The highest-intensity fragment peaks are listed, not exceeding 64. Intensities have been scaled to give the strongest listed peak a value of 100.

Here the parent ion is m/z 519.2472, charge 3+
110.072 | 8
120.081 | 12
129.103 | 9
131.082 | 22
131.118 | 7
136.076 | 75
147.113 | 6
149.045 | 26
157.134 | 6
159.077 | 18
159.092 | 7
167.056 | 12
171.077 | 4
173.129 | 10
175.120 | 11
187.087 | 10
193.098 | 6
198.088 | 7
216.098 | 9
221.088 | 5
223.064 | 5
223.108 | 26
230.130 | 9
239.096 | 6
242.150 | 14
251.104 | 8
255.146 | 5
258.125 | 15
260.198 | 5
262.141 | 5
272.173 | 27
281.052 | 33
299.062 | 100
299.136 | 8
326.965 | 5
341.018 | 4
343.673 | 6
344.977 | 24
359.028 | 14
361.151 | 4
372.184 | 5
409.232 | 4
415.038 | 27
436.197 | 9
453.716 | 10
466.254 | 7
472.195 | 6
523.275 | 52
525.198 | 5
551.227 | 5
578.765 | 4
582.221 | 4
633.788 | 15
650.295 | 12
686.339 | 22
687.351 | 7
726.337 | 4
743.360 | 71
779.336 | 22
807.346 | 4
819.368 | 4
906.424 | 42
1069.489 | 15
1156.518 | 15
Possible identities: {"SAIQSYYGYGGHPR": "99%"}
Explained intensity: 53%; Cleavages seen: 11 of 13; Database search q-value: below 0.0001; Order taken from the database: S1-A2, I3-Q4
Annotated peaks: y1 +R at 175.120, y2 +P at 272.173, y3 +H at 409.232, y4 +G at 466.254, y5 +G at 523.275, y5^2 at 262.141, y6 +Y at 686.339, y6^2 at 343.673, y7 +G at 743.360, y7^2 at 372.184, y8 +Y at 906.424, y8^2 at 453.716, y9 +Y at 1069.489, y10 +S at 1156.518, y10^2 at 578.765, b2 +SA at 159.077, y2-17 at 255.146, y7-17 at 726.337, b12-18^2 at 633.788, a2 at 131.082, int. QS-18 at 198.088, int. QS at 216.098, int. SY-28 at 223.108, int. IQ at 242.150, int. SY at 251.104, imm. H at 110.072, imm. Y at 136.076

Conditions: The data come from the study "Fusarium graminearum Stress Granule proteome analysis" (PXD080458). The origin of the sample is Fusarium graminearum. The study characterises heat shock-induced stress granule-like structures in the wheat pathogen Fusarium graminearum, using purification followed by RNA-seq and proteomics. Proteins in the stress granule-enriched fraction were compared with whole-cell lysate under heat shock to find putative stress granule components, such as the mRNA export factor FgYra1. Sample conditions: extract: stress granule-enriched fraction. Enzymatic digestion was performed using trypsin. Spectra from Q Exactive.